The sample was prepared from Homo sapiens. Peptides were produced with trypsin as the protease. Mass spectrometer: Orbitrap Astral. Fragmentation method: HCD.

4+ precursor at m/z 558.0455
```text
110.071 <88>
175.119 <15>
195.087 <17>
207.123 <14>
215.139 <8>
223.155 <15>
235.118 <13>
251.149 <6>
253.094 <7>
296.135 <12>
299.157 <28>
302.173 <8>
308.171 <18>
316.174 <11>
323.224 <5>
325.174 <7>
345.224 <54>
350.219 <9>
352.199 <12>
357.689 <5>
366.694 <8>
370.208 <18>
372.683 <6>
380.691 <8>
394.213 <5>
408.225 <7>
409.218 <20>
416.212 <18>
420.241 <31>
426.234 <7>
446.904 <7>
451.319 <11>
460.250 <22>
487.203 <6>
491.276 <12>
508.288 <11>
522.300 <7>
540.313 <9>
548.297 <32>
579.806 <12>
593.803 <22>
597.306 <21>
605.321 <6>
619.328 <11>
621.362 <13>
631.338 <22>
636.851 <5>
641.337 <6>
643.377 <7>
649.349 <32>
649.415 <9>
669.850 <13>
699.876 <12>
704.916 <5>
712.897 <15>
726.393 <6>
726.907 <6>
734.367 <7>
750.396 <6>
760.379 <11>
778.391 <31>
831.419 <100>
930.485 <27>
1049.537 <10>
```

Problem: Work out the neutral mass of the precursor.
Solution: Computed: 2228.153 Da. Method: (m/z − 1.00728) × 4.

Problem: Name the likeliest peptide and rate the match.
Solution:
  (tmtpro)-DAGTELTGHLVPHHDGLR (0.99)

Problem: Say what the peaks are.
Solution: 110.071 [immonium H], 175.119 [y1], 195.087 [int. GH], 207.123 [int. PH-CO], 215.139 [int. LT], 223.155 [int. HL-CO], 235.118 [int. PH], 251.149 [int. HL], 253.094 [int. HD], 296.135 [int. TGH], 299.157 [y5²⁺], 308.171 [int. GHL], 345.224 [y3], 350.219 [int. HLV], 394.213 [y10³⁺], 409.218 [int. LTGH], 416.212 [y7²⁺], 420.241 [b1], 446.904 [y12³⁺], 460.250 [y4], 487.203 [int. PHHD], 491.276 [b2], 548.297 [b3], 593.803 [b9²⁺], 597.306 [y5], 619.328 [y11²⁺], 631.338 [b4-H2O], 641.337 [b10-H2O²⁺], 649.349 [b4], 669.850 [y12²⁺], 699.876 [b11²⁺], 726.393 [y13²⁺], 734.367 [y6], 750.396 [a5], 760.379 [b5-H2O], 778.391 [b5], 831.419 [y7], 930.485 [y8], 1049.537 [b8]

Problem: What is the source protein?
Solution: Cadherin EGF LAG seven-pass G-type receptor 2 (CELSR2, Q9HCU4), residues 74 to 91.

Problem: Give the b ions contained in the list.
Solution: b1, b2, b3, b4, b5, b8, b9 and b11.

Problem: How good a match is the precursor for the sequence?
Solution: From the calculated m/z, 558.0478, an error of -4.2 ppm follows.

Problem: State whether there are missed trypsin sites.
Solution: Zero.